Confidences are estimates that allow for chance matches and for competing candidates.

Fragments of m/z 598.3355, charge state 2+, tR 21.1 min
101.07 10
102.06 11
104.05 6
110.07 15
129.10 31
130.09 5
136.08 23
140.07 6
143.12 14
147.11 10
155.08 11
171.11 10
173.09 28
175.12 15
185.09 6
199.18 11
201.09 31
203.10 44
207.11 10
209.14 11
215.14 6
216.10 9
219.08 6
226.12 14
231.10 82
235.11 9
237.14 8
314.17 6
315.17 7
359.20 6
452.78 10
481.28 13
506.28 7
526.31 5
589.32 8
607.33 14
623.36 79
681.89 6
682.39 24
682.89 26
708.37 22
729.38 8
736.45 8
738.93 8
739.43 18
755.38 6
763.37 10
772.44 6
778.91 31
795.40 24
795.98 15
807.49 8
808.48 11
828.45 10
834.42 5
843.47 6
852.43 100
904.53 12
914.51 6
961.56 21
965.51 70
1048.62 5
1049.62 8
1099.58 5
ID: YAGPALPHITR
Conf.: 99%
Calculated monoisotopic mass: 1194.6509 Da | Error: +4.6 ppm | Bonds covered: 7 of 10 | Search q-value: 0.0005 | Neutral mass: 1194.656 Da
Peak labels:
101.07 10 ?
102.06 11 ?
104.05 6 ?
110.07 15 immonium H
129.10 31 ?
130.09 5 ?
136.08 23 immonium Y
140.07 6 ?
143.12 14 ?
147.11 10 ?
155.08 11 ?
171.11 10 ?
173.09 28 ?
175.12 15 y_1
185.09 6 ?
199.18 11 ?
201.09 31 ?
203.10 44 ?
207.11 10 a_2
209.14 11 ?
215.14 6 ?
216.10 9 ?
219.08 6 ?
226.12 14 AGP internal
231.10 82 ?
235.11 9 b_2
237.14 8 ?
314.17 6 ?
315.17 7 ?
359.20 6 ?
452.78 10 y_8^2+
481.28 13 y_9^2+
506.28 7 ?
526.31 5 y_4
589.32 8 ?
607.33 14 ?
623.36 79 y_5
681.89 6 ?
682.39 24 ?
682.89 26 ?
708.37 22 ?
729.38 8 ?
736.45 8 y_6
738.93 8 ?
739.43 18 ?
755.38 6 ?
763.37 10 ?
772.44 6 ?
778.91 31 ?
795.40 24 ?
795.98 15 ?
807.49 8 y_7
808.48 11 ?
828.45 10 ?
834.42 5 ?
843.47 6 ?
852.43 100 ?
904.53 12 y_8
914.51 6 ?
961.56 21 y_9
965.51 70 ?
1048.62 5 ?
1049.62 8 ?
1099.58 5 ?

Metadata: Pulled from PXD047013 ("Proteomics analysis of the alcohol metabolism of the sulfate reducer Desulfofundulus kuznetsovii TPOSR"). Species sampled: Desulfofundulus sp. TPOSR. Sample conditions: strain: TPOSR (DSM 110707); genome: GCF_011393055.1; material: cells; treatment: lactate (20 mM) as electron donor; time: mid-exponential phase. The enzyme used for digestion was trypsin. Mass spectrometer Orbitrap Exploris 480, fragmentation HCD.